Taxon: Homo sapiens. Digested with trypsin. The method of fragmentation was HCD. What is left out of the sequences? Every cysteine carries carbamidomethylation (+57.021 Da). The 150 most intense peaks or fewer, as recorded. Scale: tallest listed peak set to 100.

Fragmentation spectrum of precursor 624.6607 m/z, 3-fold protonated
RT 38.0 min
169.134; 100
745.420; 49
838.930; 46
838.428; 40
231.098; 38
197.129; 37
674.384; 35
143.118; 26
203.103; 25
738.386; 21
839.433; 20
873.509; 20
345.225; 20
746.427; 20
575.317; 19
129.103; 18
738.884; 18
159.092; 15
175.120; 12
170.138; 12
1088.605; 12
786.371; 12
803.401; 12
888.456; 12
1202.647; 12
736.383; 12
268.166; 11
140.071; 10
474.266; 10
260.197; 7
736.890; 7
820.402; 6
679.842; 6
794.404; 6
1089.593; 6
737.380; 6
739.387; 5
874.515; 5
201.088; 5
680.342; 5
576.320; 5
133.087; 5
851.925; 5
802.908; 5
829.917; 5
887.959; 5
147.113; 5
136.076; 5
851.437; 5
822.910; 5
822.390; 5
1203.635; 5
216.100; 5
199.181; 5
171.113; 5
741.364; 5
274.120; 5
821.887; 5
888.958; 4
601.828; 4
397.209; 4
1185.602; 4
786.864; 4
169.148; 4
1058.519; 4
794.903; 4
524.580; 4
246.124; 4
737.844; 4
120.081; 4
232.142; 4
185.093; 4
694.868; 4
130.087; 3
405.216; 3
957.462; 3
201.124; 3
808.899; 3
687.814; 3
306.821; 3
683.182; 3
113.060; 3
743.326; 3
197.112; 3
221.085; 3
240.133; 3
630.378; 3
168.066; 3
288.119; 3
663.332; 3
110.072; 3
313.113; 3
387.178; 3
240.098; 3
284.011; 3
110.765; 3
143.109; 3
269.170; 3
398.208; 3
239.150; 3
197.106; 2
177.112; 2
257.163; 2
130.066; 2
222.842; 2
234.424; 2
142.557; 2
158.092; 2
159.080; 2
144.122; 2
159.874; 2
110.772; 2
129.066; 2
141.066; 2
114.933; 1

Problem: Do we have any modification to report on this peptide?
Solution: No, none.

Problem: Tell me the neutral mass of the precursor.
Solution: The value is 1870.960 Da, the product of (m/z − 1.00728) and 3.

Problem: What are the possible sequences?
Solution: PVAESWNSQKDLLEQK
Match probability: 0.90

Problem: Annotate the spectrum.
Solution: 147.113 [y1 +K]; 630.378 [y5]; 745.420 [y6 +D]; 873.509 [y7 +K]; 1088.605 [y9 +SQ]; 1202.647 [y10 +N]; 601.828 [y10^2]; 694.868 [y11^2 +W]; 738.386 [y12^2 +S]; 802.908 [y13^2 +E]; 838.428 [y14^2 +A]; 887.959 [y15^2 +V]; 197.129 [b2 +PV]; 268.166 [b3 +A]; 397.209 [b4 +E]; 129.103 [y1-18]; 130.087 [y1-17]; 257.163 [y2-18]; 1185.602 [y10-17]; 794.404 [y13-17^2]; 829.917 [y14-17^2]; 169.134 [a2]; 143.118 [int VA-28]; 171.113 [int VA]; 201.088 [int AE]; 216.100 [int SQ]; 246.124 [int SW-28]; 274.120 [int SW]; 288.119 [int AES]; 159.092 [Imm-W]; 144.122 [int VA-28+i]; 170.138 [a2+i]; 269.170 [b3+i]; 398.208 [b4+i]; 738.884 [y12^2+i]; 739.387 [y12^2+2i]; 746.427 [y6+i]; 794.903 [y13-17^2+i]; 838.930 [y14^2+i]; 839.433 [y14^2+2i]; 874.515 [y7+i]

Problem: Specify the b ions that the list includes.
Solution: b2, b3 and b4.

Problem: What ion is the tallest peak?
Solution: m/z: 169.134 | Ion: a2 | Description: the first 2 residues (PV), charge 1+, minus CO

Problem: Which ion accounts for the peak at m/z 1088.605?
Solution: m/z 1088.605 represents y9, namely the last 9 residues (SQKDLLEQK), charge 1+.